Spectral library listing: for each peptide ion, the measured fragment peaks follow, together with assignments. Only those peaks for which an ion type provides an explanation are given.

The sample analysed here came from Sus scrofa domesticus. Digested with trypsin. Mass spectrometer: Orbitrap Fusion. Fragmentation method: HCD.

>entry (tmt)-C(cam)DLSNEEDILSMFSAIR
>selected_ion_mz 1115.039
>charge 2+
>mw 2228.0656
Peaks
1305.58[100] <b9>,
1281.64[65] <y11>,
1192.50[399] <b8>,
1175.47[58] <b8-NH3>,
1152.60[89] <y10>,
1106.53[318] <parent-NH3++>,
1106.03[95] <parent-H2O++>,
1077.46[80] <b7>,
1037.58[451] <y9>,
948.43[196] <b6>,
924.49[114] <y8>,
819.38[160] <b5>,
811.41[134] <y7>,
724.38[72] <y6>,
705.34[218] <b4>,
677.35[48] <a4>,
618.31[305] <b3>,
593.34[102] <y5>,
590.32[64] <a3>,
505.23[999] <b2>,
390.20[218] <b1>,
362.21[192] <a1>,
359.24[57] <y3>,
288.20[52] <y2>,
271.18[61] <y2-NH3>,
245.08[54] <int(ED)>,
230.17[789] <tag ion>,
201.12[66] <int(LS)>,
185.13[42] <int(AI)>,
175.12[395] <y1>,
158.09[68] <y1-NH3>,
120.08[115] <imm. F>
//
Chance of being right: 99%